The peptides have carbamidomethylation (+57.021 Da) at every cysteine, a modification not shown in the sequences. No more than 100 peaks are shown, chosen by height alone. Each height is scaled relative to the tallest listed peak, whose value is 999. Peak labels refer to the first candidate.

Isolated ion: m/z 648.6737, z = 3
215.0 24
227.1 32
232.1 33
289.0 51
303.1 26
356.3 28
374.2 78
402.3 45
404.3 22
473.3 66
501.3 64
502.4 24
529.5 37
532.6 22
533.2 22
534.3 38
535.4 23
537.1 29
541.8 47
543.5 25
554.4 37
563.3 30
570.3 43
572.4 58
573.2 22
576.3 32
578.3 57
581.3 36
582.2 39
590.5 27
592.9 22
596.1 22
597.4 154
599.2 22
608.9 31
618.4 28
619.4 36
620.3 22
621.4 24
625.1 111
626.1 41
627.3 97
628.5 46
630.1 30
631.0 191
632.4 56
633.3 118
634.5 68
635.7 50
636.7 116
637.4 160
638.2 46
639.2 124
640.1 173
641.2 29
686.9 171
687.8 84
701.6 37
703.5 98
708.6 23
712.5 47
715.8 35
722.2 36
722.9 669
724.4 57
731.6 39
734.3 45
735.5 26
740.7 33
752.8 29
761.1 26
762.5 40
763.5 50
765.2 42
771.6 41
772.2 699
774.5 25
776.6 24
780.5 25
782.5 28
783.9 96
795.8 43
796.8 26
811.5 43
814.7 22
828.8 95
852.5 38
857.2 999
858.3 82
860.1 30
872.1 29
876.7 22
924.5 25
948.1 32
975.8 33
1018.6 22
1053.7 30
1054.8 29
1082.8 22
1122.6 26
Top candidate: not identified
Neutral mass: 1942.999 Da

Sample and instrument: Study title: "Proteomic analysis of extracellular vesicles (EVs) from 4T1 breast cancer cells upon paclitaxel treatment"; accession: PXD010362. Species: Mus musculus. Instrument used: LTQ Orbitrap Elite. The fragment scans are low resolution (about ±0.5 m/z).